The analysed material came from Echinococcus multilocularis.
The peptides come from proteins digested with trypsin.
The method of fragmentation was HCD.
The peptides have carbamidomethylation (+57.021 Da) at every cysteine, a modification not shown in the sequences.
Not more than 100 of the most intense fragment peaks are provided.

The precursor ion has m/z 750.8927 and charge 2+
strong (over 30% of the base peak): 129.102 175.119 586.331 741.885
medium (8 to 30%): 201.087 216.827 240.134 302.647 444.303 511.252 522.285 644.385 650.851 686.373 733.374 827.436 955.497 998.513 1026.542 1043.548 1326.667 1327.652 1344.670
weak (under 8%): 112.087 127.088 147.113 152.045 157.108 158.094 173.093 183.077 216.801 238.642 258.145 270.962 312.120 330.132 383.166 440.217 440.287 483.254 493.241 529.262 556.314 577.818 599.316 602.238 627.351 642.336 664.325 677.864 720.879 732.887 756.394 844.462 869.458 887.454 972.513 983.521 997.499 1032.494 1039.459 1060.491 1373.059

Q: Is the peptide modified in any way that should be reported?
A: Modifications to report: none.

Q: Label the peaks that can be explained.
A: {"R-NH3 immonium": 112.087, "y1-H2O": 157.108, "y1-NH3": 158.094, "a2": 173.093, "y1": 175.119, "b2-H2O": 183.077, "b2": 201.087, "int EK-H2O": 240.134, "int EK": 258.145, "b3-H2O": 312.120, "b3": 330.132, "b4-H2O": 440.217, "y3": 444.303, "b5-H2O": 511.252, "y9 2+": 522.285, "b5": 529.262, "y4-NH3": 556.314, "y10-NH3 2+": 577.818, "y10 2+": 586.331, "y5-NH3": 627.351, "y11-NH3 2+": 642.336, "y5": 644.385, "y11 2+": 650.851, "y12-NH3 2+": 677.864, "y12 2+": 686.373, "precursor-H2O 2+": 741.885, "y6-NH3": 756.394, "y7-NH3": 827.436, "y7": 844.462, "y8-NH3": 955.497, "y8": 972.513, "y9-NH3": 1026.542, "b10-H2O": 1039.459, "y9": 1043.548, "b12": 1326.667}

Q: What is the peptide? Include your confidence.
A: EAEKAQAEAELRR
How sure: 0.99

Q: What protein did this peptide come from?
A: Antigen II/3 (elp, Q05768), residues 434 to 446 (not unique: other genes encoding it, 3).

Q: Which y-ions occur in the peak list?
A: y1, y3, y5, y7, y8, y9, y10, y11 and y12.

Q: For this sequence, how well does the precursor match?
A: The calculated m/z equals 750.8919; accordingly, the error equals +1.1 ppm.